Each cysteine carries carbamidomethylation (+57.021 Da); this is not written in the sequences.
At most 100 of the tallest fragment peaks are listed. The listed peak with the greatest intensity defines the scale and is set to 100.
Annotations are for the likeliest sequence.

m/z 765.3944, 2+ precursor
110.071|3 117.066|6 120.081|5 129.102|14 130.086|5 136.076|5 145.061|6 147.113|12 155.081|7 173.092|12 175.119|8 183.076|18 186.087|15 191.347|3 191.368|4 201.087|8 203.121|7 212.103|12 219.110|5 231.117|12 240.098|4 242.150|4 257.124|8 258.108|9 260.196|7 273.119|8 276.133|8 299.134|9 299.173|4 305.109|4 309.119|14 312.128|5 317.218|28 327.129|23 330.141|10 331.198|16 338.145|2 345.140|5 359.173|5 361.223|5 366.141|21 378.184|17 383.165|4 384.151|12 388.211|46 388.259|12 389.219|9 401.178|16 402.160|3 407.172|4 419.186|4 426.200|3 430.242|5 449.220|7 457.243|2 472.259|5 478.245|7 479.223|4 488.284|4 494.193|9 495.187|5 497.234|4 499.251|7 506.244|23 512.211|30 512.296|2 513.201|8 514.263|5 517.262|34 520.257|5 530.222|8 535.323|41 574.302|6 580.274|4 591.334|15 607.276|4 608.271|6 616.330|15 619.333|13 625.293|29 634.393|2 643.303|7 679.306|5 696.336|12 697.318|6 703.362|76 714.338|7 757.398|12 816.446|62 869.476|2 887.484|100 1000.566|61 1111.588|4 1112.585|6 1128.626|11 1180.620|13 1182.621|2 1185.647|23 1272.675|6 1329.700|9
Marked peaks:
mz,ion
147.11,y1
331.20,y3
517.26,y5
616.33,y6
703.36,y7
816.45,y8
887.48,y9
1000.57,y10
1128.63,y11
1185.65,y12
1272.68,y13
1329.70,y14
201.09,b2
258.11,b3
345.14,b4
402.16,b5
530.22,b6
643.30,b7
714.34,b8
129.10,y1-H2O
130.09,y1-NH3
499.25,y5-H2O
869.48,y9-H2O
183.08,b2-H2O
240.10,b3-H2O
327.13,b4-H2O
384.15,b5-H2O
512.21,b6-H2O
625.29,b7-H2O
696.34,b8-H2O
697.32,b8-NH3
173.09,a2
117.07,internal GS-CO
145.06,internal GS
155.08,internal GP
186.09,internal GQ
242.15,internal QL
273.12,internal SGQ
299.17,internal GQL
330.14,internal GSGQ
Candidate sequences:
- EAGSGQLAISVEGPSK (confidence 0.99)
Modified residues: none
Molecular formula: C64H108N18O25
Precursor mass error: +0.6 ppm
Matched intensity: 57%
Bond coverage: 12 of 15
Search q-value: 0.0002
From protein: Filamin (PSYICH_LOCUS4462, A0A9P0GBA2)
Protein positions: 539-554
Taxon: Psylliodes chrysocephalus
Observed mass: 1528.774 Da

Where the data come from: Origin (species): Psylliodes chrysocephalus. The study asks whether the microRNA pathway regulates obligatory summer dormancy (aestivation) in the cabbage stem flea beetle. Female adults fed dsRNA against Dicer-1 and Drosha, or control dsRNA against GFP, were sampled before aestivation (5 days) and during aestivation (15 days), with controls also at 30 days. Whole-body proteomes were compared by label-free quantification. The sample: material: whole body, adult females (pool of 4). Cleaved with trypsin. Instrument and fragmentation method: Q Exactive, HCD.